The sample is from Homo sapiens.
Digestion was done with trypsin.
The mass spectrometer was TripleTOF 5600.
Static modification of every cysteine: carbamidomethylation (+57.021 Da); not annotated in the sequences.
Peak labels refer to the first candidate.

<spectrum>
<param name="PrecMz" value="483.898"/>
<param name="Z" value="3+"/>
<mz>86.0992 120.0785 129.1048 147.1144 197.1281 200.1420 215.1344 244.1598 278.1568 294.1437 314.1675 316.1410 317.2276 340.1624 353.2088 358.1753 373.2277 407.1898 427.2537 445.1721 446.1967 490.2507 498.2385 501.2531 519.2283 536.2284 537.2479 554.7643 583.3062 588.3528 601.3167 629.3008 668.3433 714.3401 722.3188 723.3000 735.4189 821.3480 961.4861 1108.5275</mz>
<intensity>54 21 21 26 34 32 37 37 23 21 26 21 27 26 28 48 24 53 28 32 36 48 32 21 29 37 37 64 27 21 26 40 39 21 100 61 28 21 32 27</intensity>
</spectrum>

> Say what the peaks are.
147.1144 y1, 278.1568 y2, 407.1898 y3, 536.2284 y4, 722.3188 y5, 314.1675 b3, 427.2537 b4, 445.1721 int WEE, 86.0992 L/I immonium

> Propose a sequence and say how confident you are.
LAEISDVWEEMK
Confidence: 99%
Next best: none in contention

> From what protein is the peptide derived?
Spectrin beta chain, non-erythrocytic 1 (SPTBN1, Q01082), residues 1037 to 1048.

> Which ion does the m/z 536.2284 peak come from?
The ion y4 gives the peak at m/z 536.2284; it corresponds to the last 4 residues (EEMK), charge 1+.